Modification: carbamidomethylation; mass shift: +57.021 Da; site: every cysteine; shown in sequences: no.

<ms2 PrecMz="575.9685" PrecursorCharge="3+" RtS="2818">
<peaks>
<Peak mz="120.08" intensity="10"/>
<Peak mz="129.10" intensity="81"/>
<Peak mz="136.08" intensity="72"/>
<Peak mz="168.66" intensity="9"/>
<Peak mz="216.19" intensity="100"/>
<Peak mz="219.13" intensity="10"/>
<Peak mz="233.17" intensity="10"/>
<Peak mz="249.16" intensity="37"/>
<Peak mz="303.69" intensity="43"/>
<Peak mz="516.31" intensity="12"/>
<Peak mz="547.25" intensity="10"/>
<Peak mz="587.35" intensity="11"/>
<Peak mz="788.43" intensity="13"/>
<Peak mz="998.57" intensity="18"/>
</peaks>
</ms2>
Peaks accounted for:
516.31,y4+
587.35,y5+
788.43,y7+
998.57,y9+
249.16,a2+
136.08,Y immonium
Rank 1: YIQDHAPLSNAEVIR - 0.90
Modified residues: none | Theoretical neutral mass: 1724.8846 Da | Precursor mass error: -0.5 ppm | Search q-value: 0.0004 | Protein: Serine/threonine-protein kinase StkP (pknB, A0AAX1K050) | Location: 101-115 | Taxon: Streptococcus mutans | Order not fixed by the main ion series: Y1-A6, P7-L8, S9-N10, E12-R15

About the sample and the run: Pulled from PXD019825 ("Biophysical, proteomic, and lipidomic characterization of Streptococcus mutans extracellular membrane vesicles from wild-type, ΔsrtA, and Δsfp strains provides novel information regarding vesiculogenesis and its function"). In terms of species, the sample is from Streptococcus mutans serotype C. Conditions of this sample: material: cytoplasmic membrane; medium: Terleckyj defined medium; genotype: wild type. enzyme=trypsin. The data come from Q Exactive HF.